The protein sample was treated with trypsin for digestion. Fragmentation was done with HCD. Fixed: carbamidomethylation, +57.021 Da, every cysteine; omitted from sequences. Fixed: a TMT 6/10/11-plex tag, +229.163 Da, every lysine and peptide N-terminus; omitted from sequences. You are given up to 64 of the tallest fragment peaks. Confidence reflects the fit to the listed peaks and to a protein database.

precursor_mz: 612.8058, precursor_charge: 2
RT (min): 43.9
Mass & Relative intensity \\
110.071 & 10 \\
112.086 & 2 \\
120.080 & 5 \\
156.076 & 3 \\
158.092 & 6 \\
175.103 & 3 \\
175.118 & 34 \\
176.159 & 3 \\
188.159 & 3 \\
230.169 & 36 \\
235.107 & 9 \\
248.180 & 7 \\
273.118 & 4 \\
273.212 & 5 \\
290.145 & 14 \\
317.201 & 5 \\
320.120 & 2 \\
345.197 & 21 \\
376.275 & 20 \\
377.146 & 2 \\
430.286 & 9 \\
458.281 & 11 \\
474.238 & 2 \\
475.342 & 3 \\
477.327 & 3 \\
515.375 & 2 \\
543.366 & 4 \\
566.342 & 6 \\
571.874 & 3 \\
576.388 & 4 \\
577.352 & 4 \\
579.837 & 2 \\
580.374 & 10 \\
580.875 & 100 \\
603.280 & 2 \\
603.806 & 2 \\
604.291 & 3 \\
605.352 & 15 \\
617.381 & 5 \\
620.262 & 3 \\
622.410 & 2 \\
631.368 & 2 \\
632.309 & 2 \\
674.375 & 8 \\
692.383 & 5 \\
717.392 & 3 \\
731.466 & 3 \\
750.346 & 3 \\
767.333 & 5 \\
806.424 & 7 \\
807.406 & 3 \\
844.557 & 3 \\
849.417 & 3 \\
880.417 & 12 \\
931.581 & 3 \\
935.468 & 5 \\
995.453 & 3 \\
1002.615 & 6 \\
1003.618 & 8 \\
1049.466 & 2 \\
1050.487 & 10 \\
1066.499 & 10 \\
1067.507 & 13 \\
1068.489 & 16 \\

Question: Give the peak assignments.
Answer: {"Imm-R-NH3": 112.086, "Imm-F": 120.080, "y1-NH3": 158.092, "y1": 175.118, "cleaved tag": 230.169, "y2-NH3": 273.118, "y2": 290.145, "a1": 317.201, "b1": 345.197, "a2": 430.286, "b2": 458.281, "a3": 577.352, "p-H2O^2": 603.806, "p-NH3^2": 604.291, "b3": 605.352, "y5": 620.262, "b4-H2O": 674.375, "b4": 692.383, "y6": 767.333, "b5": 806.424, "y7": 880.417, "b6": 935.468, "b7": 1050.487}

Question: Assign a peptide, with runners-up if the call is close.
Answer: DIFSNEDR
Probability correct: 99%
Next best: none close

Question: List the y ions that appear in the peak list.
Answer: y1, y2, y5, y6 and y7.

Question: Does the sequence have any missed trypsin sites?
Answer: Zero.